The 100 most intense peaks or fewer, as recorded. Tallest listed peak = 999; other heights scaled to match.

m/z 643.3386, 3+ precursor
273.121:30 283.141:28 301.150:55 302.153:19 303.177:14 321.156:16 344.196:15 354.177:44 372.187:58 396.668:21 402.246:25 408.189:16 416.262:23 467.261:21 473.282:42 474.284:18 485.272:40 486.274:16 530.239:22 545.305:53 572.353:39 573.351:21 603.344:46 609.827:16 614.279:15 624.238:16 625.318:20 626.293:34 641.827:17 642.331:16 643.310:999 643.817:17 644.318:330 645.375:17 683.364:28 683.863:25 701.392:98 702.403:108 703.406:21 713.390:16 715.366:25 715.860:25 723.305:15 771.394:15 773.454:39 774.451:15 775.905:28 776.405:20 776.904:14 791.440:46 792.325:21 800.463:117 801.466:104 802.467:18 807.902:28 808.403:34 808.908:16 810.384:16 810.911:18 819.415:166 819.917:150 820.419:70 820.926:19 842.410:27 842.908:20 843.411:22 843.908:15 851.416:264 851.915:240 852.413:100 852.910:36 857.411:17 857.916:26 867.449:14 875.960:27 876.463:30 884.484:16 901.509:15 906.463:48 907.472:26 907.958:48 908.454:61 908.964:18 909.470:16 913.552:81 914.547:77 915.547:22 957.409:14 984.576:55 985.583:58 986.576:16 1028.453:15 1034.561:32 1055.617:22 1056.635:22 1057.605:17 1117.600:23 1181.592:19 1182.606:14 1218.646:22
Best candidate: LLSGQFTM(+15.99)KDFVEQIR
Reliability: 0.99
Other contenders: n/a
Modifications: oxidation on M8; Calculated monoisotopic mass: 1926.9873 Da; Intensity explained: 36%; Cleavages seen: 10 of 15; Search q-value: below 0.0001; Source protein: Signal recognition particle protein (ffh, A0AAE6G2Y4); Taxon: Myxococcus xanthus; Measured neutral mass: 1926.994 Da
What each peak is:
mz,ion
273.121,SGQ internal
416.262,y3
545.305,y4
683.364,y11-64^2
683.863,y11-64^2 13C
715.366,y11^2
775.905,y13-64^2
776.405,y13-64^2 13C
776.904,y13-64^2 13C2
791.440,y6
807.902,y13^2
808.403,y13^2 13C
808.908,y13^2 13C2
819.415,y14-64^2
819.917,y14-64^2 13C
820.419,y14-64^2 13C2
820.926,y14-64^2 13C3
842.410,y14-18^2
842.908,y14-18^2 13C
843.411,y14-18^2 13C2
843.908,y14-18^2 13C3
851.416,y14^2
851.915,y14^2 13C
852.413,y14^2 13C2
852.910,y14^2 13C3
875.960,y15-64^2
876.463,y15-64^2 13C
906.463,y7
907.472,y7 13C
907.958,y15^2
908.454,y15^2 13C
1034.561,y8
1117.600,y9-64
1181.592,y9
1218.646,y10-64
Probable second peptide in the scan: SAAAALVEVAVQR, charge 2, m/z 642.87; its peaks: b4 301.150, y2 303.177, b5 372.187, y3 402.246, y4 473.282, b6 485.272, y5 572.353, y6 701.392, y7 800.463, y8 913.552, y10 1055.617

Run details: Organism(s): Myxococcus xanthus. Recorded for this sample: material: cells; treatment: biotin 100 µM and cephalexin 35 µg/ml; time: 4 h; medium: 1% CTT liquid medium; extract: streptavidin enrichment of biotinylated proteins, on-bead tryptic digest. The enzyme used for digestion was trypsin. Run on Orbitrap Exploris 480, fragmented with HCD.